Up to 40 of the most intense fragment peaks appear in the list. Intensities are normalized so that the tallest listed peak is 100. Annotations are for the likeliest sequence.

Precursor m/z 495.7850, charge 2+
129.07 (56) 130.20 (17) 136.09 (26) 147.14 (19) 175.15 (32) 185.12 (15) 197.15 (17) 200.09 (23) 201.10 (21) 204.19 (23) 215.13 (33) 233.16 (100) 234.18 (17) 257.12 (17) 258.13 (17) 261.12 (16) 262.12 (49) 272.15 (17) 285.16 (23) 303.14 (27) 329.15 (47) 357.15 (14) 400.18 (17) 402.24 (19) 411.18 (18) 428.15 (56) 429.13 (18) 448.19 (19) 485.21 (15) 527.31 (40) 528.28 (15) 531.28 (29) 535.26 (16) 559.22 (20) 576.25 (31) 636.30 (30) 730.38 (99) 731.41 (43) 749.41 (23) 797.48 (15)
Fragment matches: 147.14: y1, 204.19: y2, 303.14: y3, 402.24: y4, 531.28: y5, 730.38: y7, 261.12: b2, 129.07: y1-H2O, 285.16: y3-H2O, 233.16: a2, 731.41: y7 isotope
What it could be:
* FIAQEVVGK [high, 99%]
Modifications: none
Molecular formula: C46H75N11O13
Theoretical neutral mass: 989.5546 Da
Bond coverage: 6 of 8
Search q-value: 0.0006
Organism: Trichodesmium erythraeum
Measured neutral mass: 989.555 Da
Order taken from the database: F1-I2, A3-Q4

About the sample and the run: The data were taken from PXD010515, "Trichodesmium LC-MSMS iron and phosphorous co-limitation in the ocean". Source species: Trichodesmium erythraeum IMS101. Conditions of this sample: strain: IMS101. The protease here was trypsin. The measurements were made on Orbitrap Fusion. Fragment masses are of low resolution, good to about 0.5 m/z.